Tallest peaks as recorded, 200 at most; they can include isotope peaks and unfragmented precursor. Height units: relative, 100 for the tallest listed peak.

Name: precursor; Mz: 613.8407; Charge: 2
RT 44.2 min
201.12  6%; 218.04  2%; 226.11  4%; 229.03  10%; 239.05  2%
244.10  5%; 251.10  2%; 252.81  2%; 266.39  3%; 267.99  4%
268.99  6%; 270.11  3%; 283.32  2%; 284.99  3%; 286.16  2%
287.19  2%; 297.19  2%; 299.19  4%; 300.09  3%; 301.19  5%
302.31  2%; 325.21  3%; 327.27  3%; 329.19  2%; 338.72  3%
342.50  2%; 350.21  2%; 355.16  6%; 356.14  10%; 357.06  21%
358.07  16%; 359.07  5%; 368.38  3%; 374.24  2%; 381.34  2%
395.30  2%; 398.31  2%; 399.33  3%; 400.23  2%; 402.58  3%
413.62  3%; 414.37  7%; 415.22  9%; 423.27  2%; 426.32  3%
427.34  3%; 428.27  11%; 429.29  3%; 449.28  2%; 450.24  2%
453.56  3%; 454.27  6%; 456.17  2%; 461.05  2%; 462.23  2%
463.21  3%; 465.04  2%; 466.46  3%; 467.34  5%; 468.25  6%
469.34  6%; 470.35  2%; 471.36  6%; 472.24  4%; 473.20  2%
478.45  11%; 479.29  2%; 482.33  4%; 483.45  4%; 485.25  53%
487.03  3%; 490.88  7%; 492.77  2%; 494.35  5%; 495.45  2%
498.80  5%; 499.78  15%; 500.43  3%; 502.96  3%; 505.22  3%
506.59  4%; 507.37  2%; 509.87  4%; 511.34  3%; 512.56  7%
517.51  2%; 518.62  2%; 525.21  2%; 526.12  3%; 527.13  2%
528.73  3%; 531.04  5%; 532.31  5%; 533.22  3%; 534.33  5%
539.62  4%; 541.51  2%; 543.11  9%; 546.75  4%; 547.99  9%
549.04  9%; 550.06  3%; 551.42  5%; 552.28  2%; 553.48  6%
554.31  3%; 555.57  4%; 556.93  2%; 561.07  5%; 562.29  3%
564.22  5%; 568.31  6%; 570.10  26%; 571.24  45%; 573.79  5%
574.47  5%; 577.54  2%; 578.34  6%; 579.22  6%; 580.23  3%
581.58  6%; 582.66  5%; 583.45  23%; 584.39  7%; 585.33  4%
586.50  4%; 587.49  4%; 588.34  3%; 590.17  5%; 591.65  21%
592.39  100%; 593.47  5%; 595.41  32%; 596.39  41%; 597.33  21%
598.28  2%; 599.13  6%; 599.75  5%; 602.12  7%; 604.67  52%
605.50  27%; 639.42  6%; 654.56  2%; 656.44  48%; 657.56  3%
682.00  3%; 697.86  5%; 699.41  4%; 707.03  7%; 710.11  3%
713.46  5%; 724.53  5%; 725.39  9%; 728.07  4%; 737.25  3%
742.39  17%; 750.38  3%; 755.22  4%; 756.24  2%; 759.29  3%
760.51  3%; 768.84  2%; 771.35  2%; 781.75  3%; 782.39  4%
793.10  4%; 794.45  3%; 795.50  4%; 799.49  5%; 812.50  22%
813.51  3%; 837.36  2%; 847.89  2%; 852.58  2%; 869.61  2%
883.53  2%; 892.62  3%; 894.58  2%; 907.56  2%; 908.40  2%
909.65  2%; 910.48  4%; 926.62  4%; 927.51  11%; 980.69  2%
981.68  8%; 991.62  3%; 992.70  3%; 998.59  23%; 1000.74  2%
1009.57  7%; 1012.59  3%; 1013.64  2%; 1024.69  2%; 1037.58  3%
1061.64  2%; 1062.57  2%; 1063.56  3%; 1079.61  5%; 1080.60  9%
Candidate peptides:
* VEADGVK(carb)GPIAK [0.90]
Share of listed intensity explained: 27%
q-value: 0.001
From protein: Aspartate--tRNA(Asp/Asn) ligase (aspS, O32038)
Taxon: Bacillus subtilis
Identified fragments: 428.27 -> y_4, 485.25 -> y_5, 656.44 -> y_6, 812.50 -> y_8, 927.51 -> y_9, 998.59 -> y_10, 499.78 -> y_10^2, 229.03 -> b_2, 415.22 -> b_4, 571.24 -> b_6, 742.39 -> b_7, 1009.57 -> b_10, 1080.60 -> b_11, 725.39 -> b_7-NH3, 782.39 -> b_8-NH3, 1062.57 -> b_11-H2O, 1063.56 -> b_11-NH3, 604.67 -> precursor-H2O^2, 429.29 -> y_4 M+1, 657.56 -> y_6 M+1, 813.51 -> y_8 M+1

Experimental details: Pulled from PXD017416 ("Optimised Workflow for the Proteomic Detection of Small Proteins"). This sample is of Bacillus subtilis subsp. subtilis str. 168 origin. Conditions of this sample: strain: 168 trp+; material: cells; extract: Lys-C digest; method: LTQ Orbitrap Elite, CID. Fragmentation | CID. MS2 resolution: low (0.5 m/z tolerance).